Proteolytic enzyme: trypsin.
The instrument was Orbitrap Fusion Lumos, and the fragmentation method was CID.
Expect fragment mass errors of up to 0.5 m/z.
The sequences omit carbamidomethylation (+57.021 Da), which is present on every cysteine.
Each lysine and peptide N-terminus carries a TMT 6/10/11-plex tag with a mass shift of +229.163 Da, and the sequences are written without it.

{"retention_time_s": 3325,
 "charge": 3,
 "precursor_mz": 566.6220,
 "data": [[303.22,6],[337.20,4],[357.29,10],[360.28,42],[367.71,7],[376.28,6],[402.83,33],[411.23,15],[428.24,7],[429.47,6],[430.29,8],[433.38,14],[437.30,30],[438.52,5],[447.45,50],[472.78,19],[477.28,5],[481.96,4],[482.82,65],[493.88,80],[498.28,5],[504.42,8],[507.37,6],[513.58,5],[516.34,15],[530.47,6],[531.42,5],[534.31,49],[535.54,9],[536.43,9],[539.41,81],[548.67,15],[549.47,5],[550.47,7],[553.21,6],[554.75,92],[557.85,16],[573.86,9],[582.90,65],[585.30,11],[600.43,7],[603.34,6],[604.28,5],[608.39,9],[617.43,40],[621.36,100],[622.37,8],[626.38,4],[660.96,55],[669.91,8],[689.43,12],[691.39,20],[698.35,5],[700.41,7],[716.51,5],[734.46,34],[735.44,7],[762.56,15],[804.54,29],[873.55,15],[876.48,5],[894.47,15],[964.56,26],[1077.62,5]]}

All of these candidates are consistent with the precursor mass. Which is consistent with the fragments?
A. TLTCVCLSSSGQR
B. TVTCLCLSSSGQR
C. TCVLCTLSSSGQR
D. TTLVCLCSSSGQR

Candidate B. b and y ions matched to peaks: 11 for A, 15 for B, 12 for C and 8 for D.

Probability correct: 99%
Peak identities: 303.22 is y2, 360.28 is y3, 367.71 is y7^2, 402.83 is b5^2, 447.45 is y4, 482.82 is b6^2, 504.42 is y9^2, 516.34 is y5-H2O, 530.47 is b7-H2O^2, 534.31 is y5, 539.41 is b7^2, 573.86 is b8-H2O^2, 582.90 is b8^2, 603.34 is y6-H2O, 617.43 is b9-H2O^2, 621.36 is y6, 622.37 is y6+i, 660.96 is b10-H2O^2, 669.91 is b10^2, 689.43 is b11-H2O^2, 691.39 is b4, 698.35 is b11^2, 734.46 is y7, 735.44 is y7+i, 762.56 is b12^2, 804.54 is b5, 876.48 is y8-H2O, 894.47 is y8, 964.56 is b6, 1077.62 is b7